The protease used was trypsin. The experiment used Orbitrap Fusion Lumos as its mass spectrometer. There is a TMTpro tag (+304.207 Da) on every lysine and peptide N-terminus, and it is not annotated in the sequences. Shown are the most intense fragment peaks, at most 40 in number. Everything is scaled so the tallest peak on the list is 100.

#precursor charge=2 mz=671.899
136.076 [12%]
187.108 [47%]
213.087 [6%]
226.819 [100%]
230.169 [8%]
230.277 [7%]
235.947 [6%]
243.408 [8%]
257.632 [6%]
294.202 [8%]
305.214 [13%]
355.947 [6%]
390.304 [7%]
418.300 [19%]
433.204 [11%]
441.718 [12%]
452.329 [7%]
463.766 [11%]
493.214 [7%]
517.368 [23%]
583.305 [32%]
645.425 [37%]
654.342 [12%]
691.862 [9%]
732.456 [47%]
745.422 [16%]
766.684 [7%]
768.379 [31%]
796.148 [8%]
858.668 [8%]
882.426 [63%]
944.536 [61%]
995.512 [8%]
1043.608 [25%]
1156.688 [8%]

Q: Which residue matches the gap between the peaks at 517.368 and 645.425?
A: The residue mass of glutamine (Q) is 128.059, which matches the gap of 128.057.

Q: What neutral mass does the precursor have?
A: The neutral mass is 1341.783 Da, from (m/z − 1.00728) × 2.

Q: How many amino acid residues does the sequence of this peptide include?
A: The peptide has 10 residues.

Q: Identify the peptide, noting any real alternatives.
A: IVQSPDVIPA - very high, 99%

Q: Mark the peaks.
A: 187.108 [y(2)] | 305.214 [tag ion] | 390.304 [a(1)] | 418.300 [b(1)] | 517.368 [b(2)] | 645.425 [b(3)] | 732.456 [b(4)] | 944.536 [b(6)] | 1043.608 [b(7)] | 1156.688 [b(8)]

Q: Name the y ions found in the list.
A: y2.